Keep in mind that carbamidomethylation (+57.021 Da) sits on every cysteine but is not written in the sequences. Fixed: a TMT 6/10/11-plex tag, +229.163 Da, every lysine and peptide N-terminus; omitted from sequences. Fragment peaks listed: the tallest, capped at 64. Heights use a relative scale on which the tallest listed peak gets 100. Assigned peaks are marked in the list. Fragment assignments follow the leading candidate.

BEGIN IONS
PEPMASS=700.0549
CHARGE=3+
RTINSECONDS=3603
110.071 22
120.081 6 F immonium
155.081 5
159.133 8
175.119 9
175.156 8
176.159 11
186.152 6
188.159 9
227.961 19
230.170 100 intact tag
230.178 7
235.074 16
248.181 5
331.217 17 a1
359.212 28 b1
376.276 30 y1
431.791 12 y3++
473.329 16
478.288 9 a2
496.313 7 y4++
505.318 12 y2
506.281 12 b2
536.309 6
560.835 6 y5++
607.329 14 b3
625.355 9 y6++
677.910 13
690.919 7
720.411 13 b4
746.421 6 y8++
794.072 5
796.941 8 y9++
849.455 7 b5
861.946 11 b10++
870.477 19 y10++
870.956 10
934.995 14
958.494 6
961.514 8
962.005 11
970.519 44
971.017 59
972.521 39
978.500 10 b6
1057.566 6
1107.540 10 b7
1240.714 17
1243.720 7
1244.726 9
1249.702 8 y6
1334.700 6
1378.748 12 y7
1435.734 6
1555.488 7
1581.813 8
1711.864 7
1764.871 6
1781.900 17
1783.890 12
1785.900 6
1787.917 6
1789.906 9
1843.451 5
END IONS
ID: EFTLEEEEKEK (confidence 99%)
Calculated mass: 2097.1450 Da; Bonds covered: 10 of 10; Residues the ladder does not order: none

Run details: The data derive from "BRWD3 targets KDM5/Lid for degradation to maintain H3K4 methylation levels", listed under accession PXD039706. This one is from Drosophila melanogaster. Sample conditions: material: embryos; time: 18-24 h after egg laying; extract: anti-HA immunoprecipitation; mixed conditions: BRWD3-HA IP and Oregon-R control IP, 3 replicates each. Digestion was done with trypsin. Run on Orbitrap Fusion, fragmented with HCD.